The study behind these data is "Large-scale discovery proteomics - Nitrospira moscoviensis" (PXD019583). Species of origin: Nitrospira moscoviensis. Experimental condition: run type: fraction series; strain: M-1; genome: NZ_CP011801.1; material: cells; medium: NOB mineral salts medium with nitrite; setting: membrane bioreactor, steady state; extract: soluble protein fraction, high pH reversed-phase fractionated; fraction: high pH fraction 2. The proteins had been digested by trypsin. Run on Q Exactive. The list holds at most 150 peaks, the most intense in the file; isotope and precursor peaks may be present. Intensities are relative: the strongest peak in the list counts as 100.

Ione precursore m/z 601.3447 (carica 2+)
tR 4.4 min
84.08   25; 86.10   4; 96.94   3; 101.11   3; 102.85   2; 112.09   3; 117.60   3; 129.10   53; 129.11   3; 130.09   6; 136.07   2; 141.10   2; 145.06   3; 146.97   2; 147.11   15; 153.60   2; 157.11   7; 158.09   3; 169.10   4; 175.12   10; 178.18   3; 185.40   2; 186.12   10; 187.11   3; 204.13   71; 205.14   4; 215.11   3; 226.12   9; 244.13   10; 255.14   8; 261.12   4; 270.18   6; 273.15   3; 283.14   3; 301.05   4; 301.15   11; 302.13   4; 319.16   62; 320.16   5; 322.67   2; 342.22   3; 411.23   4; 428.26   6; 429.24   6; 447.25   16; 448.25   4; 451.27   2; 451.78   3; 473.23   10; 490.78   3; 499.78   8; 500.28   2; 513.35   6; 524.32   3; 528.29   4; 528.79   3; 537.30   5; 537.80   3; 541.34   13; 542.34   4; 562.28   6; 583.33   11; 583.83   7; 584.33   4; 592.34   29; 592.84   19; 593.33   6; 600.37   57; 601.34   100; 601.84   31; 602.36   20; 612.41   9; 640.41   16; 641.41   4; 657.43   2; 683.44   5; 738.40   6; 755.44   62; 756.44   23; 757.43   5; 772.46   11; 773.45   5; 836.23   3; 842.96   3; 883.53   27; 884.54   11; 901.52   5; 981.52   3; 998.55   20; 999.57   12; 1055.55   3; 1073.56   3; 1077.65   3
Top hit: RATVIVDKN[Deamidated]GK [99%]
Mods: deamidation on N9
Elemental formula: C51H92N16O17
Precursor mass error: -6.5 ppm
Share of listed intensity explained: 71%
Backbone bonds with an ion: 7 of 10
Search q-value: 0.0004
Protein: Peroxiredoxin (bcp2, A0A0K2GIB3)
Protein's organism: Nitrospira moscoviensis
Observed mass: 1200.675 Da
Residues the ladder does not order: R1-V4
Fragment assignments: immonium K-NH3 at 84.08; immonium L/I at 86.10; immonium K at 101.11; immonium R-NH3 at 112.09; y1-H2O at 129.10; a1 at 129.11; y1-NH3 at 130.09; y1 at 147.11; y2-H2O at 186.12; y2-NH3 at 187.11; y2 at 204.13; y2 iso1 at 205.14; internal DK at 244.13; y3-H2O at 301.15; y3-NH3 at 302.13; y3 at 319.16; y3 iso1 at 320.16; b4-NH3 at 411.23; b4 at 428.26; y4-H2O at 429.24; y4 at 447.25; y4 iso1 at 448.25; b9-H2O++ at 490.78; b9++ at 499.78; b9++ iso1 at 500.28; a5 at 513.35; b5-NH3 at 524.32; b10++ at 528.29; b10++ iso1 at 528.79; b5 at 541.34; b5 iso1 at 542.34; y5 at 562.28; precursor-H2O++ at 592.34; precursor-H2O++ iso1 at 592.84; precursor++ at 601.34; precursor++ iso1 at 601.84; b6 at 640.41; b6 iso1 at 641.41; b7-NH3 at 738.40; b7 at 755.44; b7 iso1 at 756.44; b8 at 883.53; b8 iso1 at 884.54; b9-NH3 at 981.52; b9 at 998.55